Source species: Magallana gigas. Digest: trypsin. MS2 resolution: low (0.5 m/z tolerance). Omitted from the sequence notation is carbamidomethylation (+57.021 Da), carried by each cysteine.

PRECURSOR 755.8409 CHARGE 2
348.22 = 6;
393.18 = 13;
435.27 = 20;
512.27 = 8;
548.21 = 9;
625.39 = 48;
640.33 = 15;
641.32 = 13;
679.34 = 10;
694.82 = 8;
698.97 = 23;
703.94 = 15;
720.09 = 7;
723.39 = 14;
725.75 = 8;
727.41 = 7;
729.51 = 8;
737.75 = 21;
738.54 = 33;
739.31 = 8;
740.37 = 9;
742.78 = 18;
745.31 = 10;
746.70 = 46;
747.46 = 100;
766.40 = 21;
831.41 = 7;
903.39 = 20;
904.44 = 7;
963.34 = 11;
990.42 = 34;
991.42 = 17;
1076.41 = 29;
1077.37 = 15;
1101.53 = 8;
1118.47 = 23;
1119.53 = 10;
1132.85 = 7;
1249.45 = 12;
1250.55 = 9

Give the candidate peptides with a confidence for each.
* NFMQSHSMISSNK 99%

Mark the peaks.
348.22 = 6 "y3";
393.18 = 13 "b3";
435.27 = 20 "y4";
512.27 = 8 "n/a";
548.21 = 9 "y5";
625.39 = 48 "y11++";
640.33 = 15 "n/a";
641.32 = 13 "n/a";
679.34 = 10 "y6";
694.82 = 8 "n/a";
698.97 = 23 "y12++";
703.94 = 15 "n/a";
720.09 = 7 "n/a";
723.39 = 14 "n/a";
725.75 = 8 "n/a";
727.41 = 7 "b6-H2O";
729.51 = 8 "n/a";
737.75 = 21 "n/a";
738.54 = 33 "n/a";
739.31 = 8 "n/a";
740.37 = 9 "n/a";
742.78 = 18 "n/a";
745.31 = 10 "b6";
746.70 = 46 "parent-H2O++";
747.46 = 100 "n/a";
766.40 = 21 "y7";
831.41 = 7 "n/a";
903.39 = 20 "y8";
904.44 = 7 "y8 isotope";
963.34 = 11 "b8";
990.42 = 34 "y9";
991.42 = 17 "y9 isotope";
1076.41 = 29 "b9";
1077.37 = 15 "b9 isotope";
1101.53 = 8 "y10-NH3";
1118.47 = 23 "y10";
1119.53 = 10 "y10 isotope";
1132.85 = 7 "n/a";
1249.45 = 12 "y11";
1250.55 = 9 "n/a"

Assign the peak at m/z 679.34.
The annotation at m/z 679.34 is y6, which stands for the last 6 residues (MISSNK), charge 1+.

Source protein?
Basigin (CGI_10013707, K1Q7U7), residues 63 to 75.

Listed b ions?
b3, b6, b8 and b9.